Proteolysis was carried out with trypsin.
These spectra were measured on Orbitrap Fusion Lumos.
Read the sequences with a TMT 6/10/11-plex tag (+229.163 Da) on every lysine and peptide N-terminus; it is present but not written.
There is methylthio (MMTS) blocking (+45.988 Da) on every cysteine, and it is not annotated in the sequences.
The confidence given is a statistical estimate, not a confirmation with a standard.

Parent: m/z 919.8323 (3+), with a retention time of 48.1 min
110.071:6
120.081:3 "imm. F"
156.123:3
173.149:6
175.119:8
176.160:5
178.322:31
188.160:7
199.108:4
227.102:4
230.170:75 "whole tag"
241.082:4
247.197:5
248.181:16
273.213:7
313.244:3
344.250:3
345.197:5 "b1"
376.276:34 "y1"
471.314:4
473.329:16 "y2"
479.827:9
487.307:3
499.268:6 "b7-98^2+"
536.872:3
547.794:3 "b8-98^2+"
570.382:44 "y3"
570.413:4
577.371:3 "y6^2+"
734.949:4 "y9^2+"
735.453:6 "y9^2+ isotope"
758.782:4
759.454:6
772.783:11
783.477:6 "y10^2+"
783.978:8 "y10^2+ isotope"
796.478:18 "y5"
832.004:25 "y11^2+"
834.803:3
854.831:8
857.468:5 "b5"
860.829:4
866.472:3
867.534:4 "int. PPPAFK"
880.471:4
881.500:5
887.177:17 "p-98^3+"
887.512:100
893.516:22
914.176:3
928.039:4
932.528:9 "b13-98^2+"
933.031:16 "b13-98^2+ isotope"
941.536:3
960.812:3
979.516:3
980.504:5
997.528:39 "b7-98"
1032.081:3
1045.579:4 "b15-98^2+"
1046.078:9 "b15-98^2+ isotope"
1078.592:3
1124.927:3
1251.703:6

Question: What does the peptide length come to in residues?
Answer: 18 amino acid residues.

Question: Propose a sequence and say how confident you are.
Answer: DQLRDAS[+79.9663]PPPAFKPEPPK (prob. 0.90)

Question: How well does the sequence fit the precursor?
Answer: The m/z should be 919.8363 in theory, so the error is -4.4 ppm.

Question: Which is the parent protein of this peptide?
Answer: Tight junction protein 2 (Tjp2, Q9Z0U1), residues 962 to 979.

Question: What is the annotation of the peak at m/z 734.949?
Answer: The peak at m/z 734.949 is y9^2+: the last 9 residues (PAFKPEPPK), charge 2+.

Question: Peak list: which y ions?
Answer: y1, y2, y3, y5, y6, y9, y10 and y11.